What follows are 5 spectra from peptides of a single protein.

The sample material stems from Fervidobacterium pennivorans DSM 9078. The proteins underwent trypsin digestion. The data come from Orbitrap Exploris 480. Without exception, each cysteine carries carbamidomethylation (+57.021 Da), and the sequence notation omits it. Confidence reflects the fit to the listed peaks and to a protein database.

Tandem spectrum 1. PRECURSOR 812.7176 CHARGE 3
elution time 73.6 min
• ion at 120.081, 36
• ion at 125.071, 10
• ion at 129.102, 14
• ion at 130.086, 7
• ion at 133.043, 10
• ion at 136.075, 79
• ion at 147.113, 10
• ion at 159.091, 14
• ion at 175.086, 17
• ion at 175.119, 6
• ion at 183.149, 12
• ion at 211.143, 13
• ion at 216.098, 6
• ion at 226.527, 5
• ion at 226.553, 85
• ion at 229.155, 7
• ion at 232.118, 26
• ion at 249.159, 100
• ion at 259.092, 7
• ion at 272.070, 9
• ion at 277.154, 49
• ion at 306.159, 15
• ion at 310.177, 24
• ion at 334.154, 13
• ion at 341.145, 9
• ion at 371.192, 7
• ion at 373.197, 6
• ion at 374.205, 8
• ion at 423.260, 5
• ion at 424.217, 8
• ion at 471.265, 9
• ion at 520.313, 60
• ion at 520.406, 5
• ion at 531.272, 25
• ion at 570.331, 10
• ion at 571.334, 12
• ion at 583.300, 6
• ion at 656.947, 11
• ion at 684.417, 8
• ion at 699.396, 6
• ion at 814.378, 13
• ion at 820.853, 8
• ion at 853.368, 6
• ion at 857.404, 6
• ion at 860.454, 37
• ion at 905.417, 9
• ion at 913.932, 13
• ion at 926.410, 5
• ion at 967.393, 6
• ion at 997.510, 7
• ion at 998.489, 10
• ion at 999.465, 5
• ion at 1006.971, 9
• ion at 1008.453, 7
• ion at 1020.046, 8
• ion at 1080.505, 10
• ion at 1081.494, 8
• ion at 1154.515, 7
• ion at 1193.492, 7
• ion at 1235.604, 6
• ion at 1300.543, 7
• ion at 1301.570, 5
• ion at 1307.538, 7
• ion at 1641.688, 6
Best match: YIFWNTDNFTHHPGADPLYK
Conf.: very strong
What each peak is:
imm. F 120.081
y1-18 129.102
y1-17 130.086
imm. Y 136.075
y1 147.113
imm. W 159.091
internal PL-28 183.149
internal PL 211.143
internal NT 216.098
a2 249.159
b2 277.154
internal FW-28 306.159
y2 310.177
internal FW 334.154
internal PGAD 341.145
y7-18^2+ 373.197
internal PLY 374.205
y3 423.260
b3 424.217
y4 520.313
y8 860.454
y16-17^2+ 905.417
y16^2+ 913.932
y9 997.510
y17^2+ 1006.971
y18^2+ 1080.505
y11 1235.604

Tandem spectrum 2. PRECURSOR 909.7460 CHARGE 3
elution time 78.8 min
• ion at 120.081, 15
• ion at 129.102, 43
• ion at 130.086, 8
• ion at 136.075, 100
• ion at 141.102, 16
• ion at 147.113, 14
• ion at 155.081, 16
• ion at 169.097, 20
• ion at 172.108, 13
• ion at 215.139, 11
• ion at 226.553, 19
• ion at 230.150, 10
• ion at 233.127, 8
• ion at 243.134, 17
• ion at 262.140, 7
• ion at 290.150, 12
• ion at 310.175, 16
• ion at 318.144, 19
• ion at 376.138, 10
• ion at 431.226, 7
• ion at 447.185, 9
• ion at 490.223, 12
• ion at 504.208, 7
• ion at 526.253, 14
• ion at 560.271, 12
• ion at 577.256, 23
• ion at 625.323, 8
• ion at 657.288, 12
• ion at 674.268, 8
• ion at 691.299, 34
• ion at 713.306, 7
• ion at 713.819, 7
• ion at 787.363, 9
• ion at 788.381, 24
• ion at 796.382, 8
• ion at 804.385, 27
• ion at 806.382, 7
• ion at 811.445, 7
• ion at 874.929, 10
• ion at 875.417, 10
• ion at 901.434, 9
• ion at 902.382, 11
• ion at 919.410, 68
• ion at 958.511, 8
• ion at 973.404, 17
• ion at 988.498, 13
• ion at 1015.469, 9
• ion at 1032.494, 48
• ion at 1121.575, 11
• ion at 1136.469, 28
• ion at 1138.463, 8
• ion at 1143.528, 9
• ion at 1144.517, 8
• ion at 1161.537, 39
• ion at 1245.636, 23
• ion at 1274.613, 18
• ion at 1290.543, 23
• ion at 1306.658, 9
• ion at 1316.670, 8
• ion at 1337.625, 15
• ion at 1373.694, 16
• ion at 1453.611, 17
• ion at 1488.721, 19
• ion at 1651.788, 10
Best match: TKYGCFTDYPGYLEIDLNSNNDK
Conf.: very strong
What each peak is:
imm. F 120.081
y1-18 129.102
y1-17 130.086
imm. Y 136.075
y1 147.113
internal PG 155.081
internal LE-28 215.139
b2 230.150
internal LE 243.134
y2 262.140
internal YPG 318.144
internal PGYL 431.226
y4 490.223
internal PGYLE 560.271
y5 577.256
y6-17 674.268
y6 691.299
y7-17 787.363
y14^2+ 796.382
y7 804.385
y8-17 902.382
y8 919.410
b8 973.404
y9-17 1015.469
y9 1032.494
b9 1136.469
y10-18 1143.528
y10-17 1144.517
y10 1161.537
y11 1274.613
b11 1290.543
b12 1453.611
Probable second peptide in the scan: APYDGAGSLTVYVTDYK [z=2] - b2 169.097, y2 310.175, b4 447.185, b5 504.208, y4 526.253, y6 788.381, y8 988.498, y11 1245.636, y12 1316.670, y13 1373.694, y14 1488.721, y15 1651.788

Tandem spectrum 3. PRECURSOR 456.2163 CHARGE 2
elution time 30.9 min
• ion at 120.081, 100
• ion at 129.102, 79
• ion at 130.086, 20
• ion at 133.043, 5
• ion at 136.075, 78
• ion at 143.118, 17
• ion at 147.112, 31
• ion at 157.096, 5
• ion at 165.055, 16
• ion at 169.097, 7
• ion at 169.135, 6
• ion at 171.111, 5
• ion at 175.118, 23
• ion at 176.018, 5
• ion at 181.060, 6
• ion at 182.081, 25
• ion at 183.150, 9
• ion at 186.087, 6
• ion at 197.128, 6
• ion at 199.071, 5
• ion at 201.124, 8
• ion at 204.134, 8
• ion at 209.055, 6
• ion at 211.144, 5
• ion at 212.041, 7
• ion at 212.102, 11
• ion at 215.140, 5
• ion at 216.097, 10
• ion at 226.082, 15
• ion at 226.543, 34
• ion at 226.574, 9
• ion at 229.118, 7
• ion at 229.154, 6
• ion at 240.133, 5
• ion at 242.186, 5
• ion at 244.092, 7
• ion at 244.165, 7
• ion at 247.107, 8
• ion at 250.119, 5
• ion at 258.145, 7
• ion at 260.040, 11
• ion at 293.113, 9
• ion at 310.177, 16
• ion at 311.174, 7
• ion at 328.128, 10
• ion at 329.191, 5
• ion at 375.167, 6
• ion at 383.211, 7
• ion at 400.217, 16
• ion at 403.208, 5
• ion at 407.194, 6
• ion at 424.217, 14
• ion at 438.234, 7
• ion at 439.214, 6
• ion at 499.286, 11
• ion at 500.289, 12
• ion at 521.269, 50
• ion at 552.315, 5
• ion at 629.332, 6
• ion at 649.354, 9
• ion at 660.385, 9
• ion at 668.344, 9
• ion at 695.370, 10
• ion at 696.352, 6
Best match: ENFPNYK
Conf.: very strong
What each peak is:
imm. F 120.081
y1-18 129.102
y1-17 130.086
imm. Y 136.075
y1 147.112
internal PN 212.102
a2 216.097
b2-18 226.082
b2 244.092
y2 310.177
internal PNY 375.167
y3-17 407.194
y3 424.217
y4 521.269
y5 668.344

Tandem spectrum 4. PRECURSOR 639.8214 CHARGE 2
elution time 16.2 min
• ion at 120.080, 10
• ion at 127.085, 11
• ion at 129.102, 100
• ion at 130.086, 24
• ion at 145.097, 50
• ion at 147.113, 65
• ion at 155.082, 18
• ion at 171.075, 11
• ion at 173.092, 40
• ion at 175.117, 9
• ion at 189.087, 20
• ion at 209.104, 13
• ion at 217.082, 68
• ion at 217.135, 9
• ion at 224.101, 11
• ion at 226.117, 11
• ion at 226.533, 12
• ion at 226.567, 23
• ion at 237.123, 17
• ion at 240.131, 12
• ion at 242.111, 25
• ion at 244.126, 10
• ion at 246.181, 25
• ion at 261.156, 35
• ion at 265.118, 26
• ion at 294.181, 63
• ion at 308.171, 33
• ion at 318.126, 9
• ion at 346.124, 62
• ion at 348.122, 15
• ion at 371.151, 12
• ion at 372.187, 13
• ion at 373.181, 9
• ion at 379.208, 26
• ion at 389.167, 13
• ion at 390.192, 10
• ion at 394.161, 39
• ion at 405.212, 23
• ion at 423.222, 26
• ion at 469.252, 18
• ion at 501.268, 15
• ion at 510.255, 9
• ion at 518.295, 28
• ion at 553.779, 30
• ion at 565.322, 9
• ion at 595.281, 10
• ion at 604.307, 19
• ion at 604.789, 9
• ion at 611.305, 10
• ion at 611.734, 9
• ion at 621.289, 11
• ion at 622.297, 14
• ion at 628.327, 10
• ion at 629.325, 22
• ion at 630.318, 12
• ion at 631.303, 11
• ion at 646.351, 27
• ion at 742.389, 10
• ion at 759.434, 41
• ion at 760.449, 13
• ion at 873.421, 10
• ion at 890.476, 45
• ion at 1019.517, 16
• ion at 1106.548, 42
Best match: ATSEMLQKENK
Conf.: very strong
What each peak is:
y1-18 129.102
y1-17 130.086
a2 145.097
y1 147.113
b2-18 155.082
internal TS-18 171.075
b2 173.092
internal TS 189.087
internal SE 217.082
b3-18 242.111
y2-17 244.126
y2 261.156
internal SEM 348.122
y3-18 372.187
b4 389.167
y4-17 501.268
y4 518.295
y9^2+ 553.779
y10^2+ 604.307
y5-17 629.325
precursor-17^2+ 631.303
y5 646.351
y6 759.434
y7 890.476
y8 1019.517
y9 1106.548

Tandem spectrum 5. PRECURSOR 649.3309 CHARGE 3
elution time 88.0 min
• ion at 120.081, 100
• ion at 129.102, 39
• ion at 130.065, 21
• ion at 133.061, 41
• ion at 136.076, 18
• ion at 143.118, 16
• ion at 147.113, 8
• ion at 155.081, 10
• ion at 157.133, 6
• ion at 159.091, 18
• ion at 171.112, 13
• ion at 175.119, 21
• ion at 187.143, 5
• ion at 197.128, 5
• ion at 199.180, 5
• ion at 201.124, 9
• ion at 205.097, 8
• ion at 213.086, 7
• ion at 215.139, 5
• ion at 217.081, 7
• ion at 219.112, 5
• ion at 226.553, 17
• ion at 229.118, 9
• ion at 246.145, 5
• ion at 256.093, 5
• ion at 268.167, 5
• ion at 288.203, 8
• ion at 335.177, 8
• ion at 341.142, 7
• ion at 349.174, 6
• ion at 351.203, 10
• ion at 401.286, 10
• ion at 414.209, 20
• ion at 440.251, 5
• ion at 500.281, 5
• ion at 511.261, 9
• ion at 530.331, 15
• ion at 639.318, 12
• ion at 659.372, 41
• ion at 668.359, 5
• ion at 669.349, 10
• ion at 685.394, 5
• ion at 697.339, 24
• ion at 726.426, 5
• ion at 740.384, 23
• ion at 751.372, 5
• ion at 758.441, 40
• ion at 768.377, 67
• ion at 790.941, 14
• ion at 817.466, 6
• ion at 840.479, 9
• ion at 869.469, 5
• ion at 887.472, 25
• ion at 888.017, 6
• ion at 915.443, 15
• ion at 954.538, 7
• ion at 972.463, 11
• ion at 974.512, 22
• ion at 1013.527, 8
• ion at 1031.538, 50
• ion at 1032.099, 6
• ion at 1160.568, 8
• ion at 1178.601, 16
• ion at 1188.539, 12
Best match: RQEPWAFGSEVEEILR
Conf.: very strong
What each peak is:
imm. F 120.081
imm. W 159.091
y1 175.119
internal EV-28 201.124
internal FG 205.097
internal SE 217.081
internal AF 219.112
internal EV 229.118
y2 288.203
b5^2+ 349.174
y3 401.286
b3 414.209
b4 511.261
y4 530.331
y5 659.372
a5 669.349
b5 697.339
a6 740.384
y6 758.441
b6 768.377
y7-18 869.469
y7 887.472
b7 915.443
b8 972.463
y8 974.512
y9-18 1013.527
y9 1031.538
y10 1178.601
b10 1188.539

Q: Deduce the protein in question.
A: Family 31 glycosyl hydrolase, alpha-glucosidase (Ferpe_1831, H9UED9).

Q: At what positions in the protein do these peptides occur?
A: YIFWNTDNFTHHPGADPLYK (82-101), TKYGCFTDYPGYLEIDLNSNNDK (115-137), ENFPNYK (230-236), ATSEMLQKENK (396-406), RQEPWAFGSEVEEILR (494-509).

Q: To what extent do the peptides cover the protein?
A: Coverage: 77 of 722 residues, 11%.